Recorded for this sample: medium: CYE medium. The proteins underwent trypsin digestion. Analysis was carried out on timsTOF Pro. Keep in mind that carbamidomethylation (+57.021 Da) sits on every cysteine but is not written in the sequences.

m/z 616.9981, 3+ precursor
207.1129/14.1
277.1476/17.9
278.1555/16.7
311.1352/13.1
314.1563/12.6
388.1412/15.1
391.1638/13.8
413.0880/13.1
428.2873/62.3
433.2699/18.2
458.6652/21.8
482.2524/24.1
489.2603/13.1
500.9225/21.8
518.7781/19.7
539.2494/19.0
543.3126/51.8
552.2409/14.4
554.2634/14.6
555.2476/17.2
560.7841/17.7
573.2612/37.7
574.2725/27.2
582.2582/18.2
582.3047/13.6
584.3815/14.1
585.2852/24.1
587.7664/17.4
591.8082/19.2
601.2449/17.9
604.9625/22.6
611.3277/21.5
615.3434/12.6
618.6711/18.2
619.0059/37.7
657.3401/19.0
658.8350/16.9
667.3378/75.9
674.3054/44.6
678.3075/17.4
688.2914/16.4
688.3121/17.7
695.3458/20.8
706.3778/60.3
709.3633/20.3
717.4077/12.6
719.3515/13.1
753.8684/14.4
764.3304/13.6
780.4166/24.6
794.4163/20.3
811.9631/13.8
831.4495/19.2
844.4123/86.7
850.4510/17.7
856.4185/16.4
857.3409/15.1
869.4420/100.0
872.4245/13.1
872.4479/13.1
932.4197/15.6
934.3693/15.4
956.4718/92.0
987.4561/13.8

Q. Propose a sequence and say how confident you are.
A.
#1 LKDFYILSYYDPALK (prob. 99%)

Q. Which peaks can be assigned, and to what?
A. 428.2873 = y4 | 539.2494 = int DFYI | 543.3126 = y5 | 554.2634 = int KDFY | 611.3277 = precursor-NH3 3+ | 667.3378 = b5 | 706.3778 = y6 | 869.4420 = y7 | 956.4718 = y8

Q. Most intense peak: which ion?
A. The ion observed at m/z 869.4420 is y7. It represents the last 7 residues (YYDPALK), charge 1+.

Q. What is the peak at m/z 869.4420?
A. m/z 869.4420 is y7: the last 7 residues (YYDPALK), charge 1+.